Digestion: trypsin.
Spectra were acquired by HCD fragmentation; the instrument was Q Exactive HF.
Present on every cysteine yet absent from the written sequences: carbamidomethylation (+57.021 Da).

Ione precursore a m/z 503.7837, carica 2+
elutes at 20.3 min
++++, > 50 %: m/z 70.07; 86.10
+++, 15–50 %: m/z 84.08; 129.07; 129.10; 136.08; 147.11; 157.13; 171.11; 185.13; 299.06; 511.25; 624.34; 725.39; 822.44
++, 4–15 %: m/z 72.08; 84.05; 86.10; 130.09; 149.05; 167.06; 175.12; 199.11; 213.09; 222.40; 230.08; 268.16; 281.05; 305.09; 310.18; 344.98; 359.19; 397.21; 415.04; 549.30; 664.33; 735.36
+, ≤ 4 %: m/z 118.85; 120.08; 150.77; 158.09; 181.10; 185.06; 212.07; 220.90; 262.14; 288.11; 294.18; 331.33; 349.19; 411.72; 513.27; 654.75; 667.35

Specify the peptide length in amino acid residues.
A total of 9 residues.

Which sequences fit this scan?
IAPTINSYK [99%]

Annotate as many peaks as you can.
Imm-L/I 86.10; Imm-P 70.07; a(2) 157.13; y(6) 725.39; y(5) 624.34; y(7) 822.44; int PT-CO 171.11; y(4) 511.25; y(1)-H2O 129.10; b(2) 185.13; y(1) 147.11; Imm-K-NH3 84.08; Imm-Y 136.08; int PT 199.11; y(1)-NH3 130.09; y(3) 397.21; y(2) 310.18; int PT-H2O 181.10; y(7)++ 411.72; int PTINS 513.27